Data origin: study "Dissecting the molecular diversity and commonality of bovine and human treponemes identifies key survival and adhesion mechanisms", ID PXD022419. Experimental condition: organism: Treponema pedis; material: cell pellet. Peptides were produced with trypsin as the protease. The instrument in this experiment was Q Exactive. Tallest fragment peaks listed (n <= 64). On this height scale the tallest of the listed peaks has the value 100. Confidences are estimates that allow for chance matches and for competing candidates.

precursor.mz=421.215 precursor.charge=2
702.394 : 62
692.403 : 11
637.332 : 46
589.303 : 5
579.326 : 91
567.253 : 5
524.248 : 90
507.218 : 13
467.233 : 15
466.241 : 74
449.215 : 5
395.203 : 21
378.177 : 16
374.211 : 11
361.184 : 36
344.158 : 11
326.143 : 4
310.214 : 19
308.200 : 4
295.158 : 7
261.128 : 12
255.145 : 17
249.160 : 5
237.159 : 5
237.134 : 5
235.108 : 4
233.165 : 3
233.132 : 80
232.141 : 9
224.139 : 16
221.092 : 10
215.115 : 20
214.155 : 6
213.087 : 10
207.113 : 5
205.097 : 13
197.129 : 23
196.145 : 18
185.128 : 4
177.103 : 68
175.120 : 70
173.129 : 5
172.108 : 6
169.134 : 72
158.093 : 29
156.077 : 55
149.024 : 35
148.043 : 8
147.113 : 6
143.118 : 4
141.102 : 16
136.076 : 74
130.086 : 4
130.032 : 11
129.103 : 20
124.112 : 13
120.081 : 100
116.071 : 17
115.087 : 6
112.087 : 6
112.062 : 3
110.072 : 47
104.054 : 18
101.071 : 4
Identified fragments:
* 112.09 = R-NH3 immonium
* 120.08 = F immonium
* 136.08 = Y immonium
* 158.09 = y1-NH3
* 175.12 = y1
* 177.10 = a2
* 205.10 = b2
* 344.16 = y3-NH3
* 361.18 = y3
* 507.22 = y4-NH3
* 524.25 = y4
* 637.33 = y5
Top candidate: GFLYGER
Probability: 45%
Runners-up: GFIYGER, 45%
Measured neutral mass: 840.415 Da
Likely also present: M[+15.9949]LLAYGR (2+, m/z 420.23): y2 232.14, b2 261.13, b3 374.21, y3 395.20, y4 466.24, y5 579.33